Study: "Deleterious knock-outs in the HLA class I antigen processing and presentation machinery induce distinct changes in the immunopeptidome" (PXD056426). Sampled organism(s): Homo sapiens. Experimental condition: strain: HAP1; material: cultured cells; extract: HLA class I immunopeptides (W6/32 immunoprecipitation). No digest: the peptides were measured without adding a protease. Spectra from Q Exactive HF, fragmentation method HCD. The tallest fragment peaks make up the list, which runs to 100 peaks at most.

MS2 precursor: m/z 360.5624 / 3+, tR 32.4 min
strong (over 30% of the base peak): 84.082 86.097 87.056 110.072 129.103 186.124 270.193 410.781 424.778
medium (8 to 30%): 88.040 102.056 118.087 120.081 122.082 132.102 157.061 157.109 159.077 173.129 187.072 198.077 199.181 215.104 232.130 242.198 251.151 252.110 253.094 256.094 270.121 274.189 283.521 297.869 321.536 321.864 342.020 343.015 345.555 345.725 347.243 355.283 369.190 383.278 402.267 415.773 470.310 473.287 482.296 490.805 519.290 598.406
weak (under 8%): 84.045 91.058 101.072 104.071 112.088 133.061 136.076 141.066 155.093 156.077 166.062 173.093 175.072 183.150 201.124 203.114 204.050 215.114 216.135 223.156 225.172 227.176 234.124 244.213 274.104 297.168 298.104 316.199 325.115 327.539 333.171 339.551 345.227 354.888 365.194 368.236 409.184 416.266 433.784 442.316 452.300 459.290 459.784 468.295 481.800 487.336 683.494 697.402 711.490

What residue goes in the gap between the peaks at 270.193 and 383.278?
Difference 113.085, in line with leucine or isoleucine (L/I) (residue mass 113.084).

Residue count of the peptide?
9 residues long.

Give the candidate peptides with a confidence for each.
1. RLLSKIHNV (very strong, 99%)

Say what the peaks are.
118.09  y1 +V
232.13  y2 +N
369.19  y3 +H
697.40  y6 +SKI
270.19  b2 +RL
383.28  b3 +L
470.31  b4 +S
598.41  b5 +K
711.49  b6 +I
424.78  b7^2+ +H
481.80  b8^2+ +N
215.10  y2-17
452.30  b4-18
347.24  b6-18^2+
415.77  b7-18^2+
416.27  b7-17^2+
473.29  b8-17^2+
242.20  a2
355.28  a3
442.32  a4
683.49  a6
354.89  parent-17^3+
365.19  int IHN
84.08  imm(K-17)
86.10  imm(L/I)
87.06  imm(N)
110.07  imm(H)
112.09  imm(R-17)